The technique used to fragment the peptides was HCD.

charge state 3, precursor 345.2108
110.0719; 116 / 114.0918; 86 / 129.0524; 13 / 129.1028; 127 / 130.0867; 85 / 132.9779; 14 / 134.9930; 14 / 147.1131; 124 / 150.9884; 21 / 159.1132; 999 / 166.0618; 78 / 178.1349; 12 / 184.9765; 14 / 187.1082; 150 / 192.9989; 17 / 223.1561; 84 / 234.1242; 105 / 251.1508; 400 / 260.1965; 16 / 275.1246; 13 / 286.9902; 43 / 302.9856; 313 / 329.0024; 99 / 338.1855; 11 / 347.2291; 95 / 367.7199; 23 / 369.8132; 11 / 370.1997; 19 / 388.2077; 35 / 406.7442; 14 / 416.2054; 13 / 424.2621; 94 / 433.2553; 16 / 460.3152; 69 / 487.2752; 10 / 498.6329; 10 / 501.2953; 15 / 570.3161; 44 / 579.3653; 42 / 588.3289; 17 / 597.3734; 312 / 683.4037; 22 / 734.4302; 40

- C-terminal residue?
  Lysine (K).

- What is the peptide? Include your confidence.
  #1 SVLHHLSIK (0.99)

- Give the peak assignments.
  147.1131 (y1), 260.1965 (y2), 347.2291 (y3), 460.3152 (y4), 597.3734 (y5), 734.4302 (y6), 367.7199 (y6++), 424.2621 (y7++), 187.1082 (b2), 129.1028 (y1-H2O), 130.0867 (y1-NH3), 579.3653 (y5-H2O), 159.1132 (a2), 223.1561 (internal LH-CO), 251.1508 (internal LH), 275.1246 (internal HH), 338.1855 (internal HLS), 388.2077 (internal LHH), 487.2752 (internal VLHH), 501.2953 (internal LHHL), 110.0719 (Imm-H)

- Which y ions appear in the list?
  y1, y2, y3, y4, y5, y6 and y7.

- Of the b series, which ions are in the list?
  b2.